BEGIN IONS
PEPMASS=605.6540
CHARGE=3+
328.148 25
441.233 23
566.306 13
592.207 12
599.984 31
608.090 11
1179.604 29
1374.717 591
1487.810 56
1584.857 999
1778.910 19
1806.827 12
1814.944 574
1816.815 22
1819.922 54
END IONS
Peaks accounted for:
  1374.72 y12
  1487.81 y13 +I
  1584.86 y14 +P
  328.15 b3 +TEP
  441.23 b4 +I
  1814.94 p
Possible sequences:
1. TEPIPVTAK[Lactyl]HHVSGNR: 30%

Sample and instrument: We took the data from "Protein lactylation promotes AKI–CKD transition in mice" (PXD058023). The material is from Mus musculus. The sample: material: kidney. Digest: trypsin. Instrument | timsTOF Pro. Fragments with a clear isotope pattern were recalculated as singly charged ions.